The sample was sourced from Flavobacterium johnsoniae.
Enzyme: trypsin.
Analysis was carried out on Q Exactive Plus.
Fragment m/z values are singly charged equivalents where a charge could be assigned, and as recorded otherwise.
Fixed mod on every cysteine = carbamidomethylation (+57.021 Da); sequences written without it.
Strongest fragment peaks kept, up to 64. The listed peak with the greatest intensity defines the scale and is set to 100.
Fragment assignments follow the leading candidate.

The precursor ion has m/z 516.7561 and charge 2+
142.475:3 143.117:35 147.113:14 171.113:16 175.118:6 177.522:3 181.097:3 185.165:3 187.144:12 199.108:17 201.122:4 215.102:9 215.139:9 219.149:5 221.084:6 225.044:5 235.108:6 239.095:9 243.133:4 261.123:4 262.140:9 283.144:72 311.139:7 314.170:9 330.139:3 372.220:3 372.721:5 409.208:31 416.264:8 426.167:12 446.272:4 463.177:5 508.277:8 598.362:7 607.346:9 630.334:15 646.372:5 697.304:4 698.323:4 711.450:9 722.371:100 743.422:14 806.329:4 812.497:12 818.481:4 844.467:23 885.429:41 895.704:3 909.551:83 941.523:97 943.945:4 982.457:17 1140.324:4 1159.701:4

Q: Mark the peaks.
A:
mz,ion
147.113,y1 +K
262.140,y2 +D
409.208,y3 +F
508.277,y4 +V
607.346,y5 +V
722.371,y6 +D
885.429,y7 +Y
311.139,b2 +FY
426.167,b3 +D
283.144,a2
314.170,internal-DVV

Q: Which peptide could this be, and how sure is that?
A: FYDVVFDK - very high, 99%

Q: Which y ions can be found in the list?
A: y1, y2, y3, y4, y5, y6 and y7.

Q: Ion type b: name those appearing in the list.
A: b2 and b3.

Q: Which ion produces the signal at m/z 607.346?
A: The signal at m/z 607.346 is annotated y5: the last 5 residues (VVFDK), charge 1+.